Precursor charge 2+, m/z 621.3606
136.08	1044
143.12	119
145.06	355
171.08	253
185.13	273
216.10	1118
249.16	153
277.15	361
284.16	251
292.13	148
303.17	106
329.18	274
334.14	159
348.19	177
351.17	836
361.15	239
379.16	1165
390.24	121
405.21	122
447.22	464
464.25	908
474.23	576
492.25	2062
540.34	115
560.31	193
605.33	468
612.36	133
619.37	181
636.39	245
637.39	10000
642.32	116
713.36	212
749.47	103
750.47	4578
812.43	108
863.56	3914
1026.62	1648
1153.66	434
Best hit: SGAYLIPLLER[+10.0083]
Certainty: 0.99
Molecular formula: C51[13C]6H94N10[15N]4O16
Error: +0.9 ppm
Matched intensity: 90%
Bonds covered: 7 of 10
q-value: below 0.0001
Protein match: Probable ATP-dependent RNA helicase DDX6 (DDX6, P26196)
Species: Homo sapiens
Precursor neutral mass: 1240.707 Da
Matched peaks: 185.13 y1 +R[+10.0083] | 540.34 y4 +LLE | 637.39 y5 +P | 750.47 y6 +I | 863.56 y7 +L | 1026.62 y8 +Y | 145.06 b2 +SG | 216.10 b3 +A | 379.16 b4 +Y | 492.25 b5 +L | 605.33 b6 +I | 361.15 b4-H2O | 474.23 b5-H2O | 351.17 a4 | 464.25 a5 | 612.36 p-H2O++ | 249.16 internal YL-CO | 277.15 internal YL | 292.13 internal GAY | 348.19 internal AYL | 390.24 internal YLI | 405.21 internal GAYL | 136.08 immonium Y

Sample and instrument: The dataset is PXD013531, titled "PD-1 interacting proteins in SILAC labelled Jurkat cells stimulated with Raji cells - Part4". Source species: Homo sapiens. Cleavage enzyme: trypsin. Run on Orbitrap Fusion Lumos. Note that fragments of known charge are reported as if singly charged.